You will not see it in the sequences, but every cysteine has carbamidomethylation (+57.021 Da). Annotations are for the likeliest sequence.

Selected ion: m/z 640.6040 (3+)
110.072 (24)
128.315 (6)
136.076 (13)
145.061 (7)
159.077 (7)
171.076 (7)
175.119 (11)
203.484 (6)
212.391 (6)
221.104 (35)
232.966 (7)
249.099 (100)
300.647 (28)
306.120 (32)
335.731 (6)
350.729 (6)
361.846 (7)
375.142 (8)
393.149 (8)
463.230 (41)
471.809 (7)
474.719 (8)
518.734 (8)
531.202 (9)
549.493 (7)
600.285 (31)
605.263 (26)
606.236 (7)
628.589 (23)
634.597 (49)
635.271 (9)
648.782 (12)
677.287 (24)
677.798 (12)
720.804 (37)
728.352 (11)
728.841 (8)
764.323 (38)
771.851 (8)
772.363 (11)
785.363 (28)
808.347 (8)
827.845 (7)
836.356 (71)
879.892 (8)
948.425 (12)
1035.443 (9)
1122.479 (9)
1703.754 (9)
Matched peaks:
175.119,y1 +R
463.230,y5
600.285,y6 +H
300.647,y6++
728.352,y7 +Q
785.363,y8 +G
948.425,y9 +Y
474.719,y9++
1035.443,y10 +S
1122.479,y11 +S
605.263,y12++ +S
648.782,y13++ +S
677.287,y14++ +G
720.804,y15++ +S
764.323,y16++ +S
836.356,y18++ +GS
249.099,b2 +(-17.03)-QH
306.120,b3 +G
393.149,b4 +S
827.845,y18-NH3++
375.142,b4-H2O
606.236,b7-H2O
221.104,a2
634.597,p-H2O+++
145.061,int(GS)
110.072,immonium H
136.076,immonium Y
Best candidate: (-17.03)-QHGSSSGSSSSYGQHGSGSR
Match confidence: confident, 99%
Alternative assignments: none in contention
PTMs: cyclisation to pyroglutamate on the N-terminus
Calculated monoisotopic mass: 1918.7790 Da
Error: +5.8 ppm
Matched intensity: 79%
Protein match: Hornerin (HRNR, Q86YZ3)
Order not shown by the fragments: Q1-H2, G16-S19

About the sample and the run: Organism of origin: Homo sapiens. Experimental condition: material: colorectal tissue, microdissected cells (FFPE); clinical group: cancer. MS2 fragmentation method: HCD.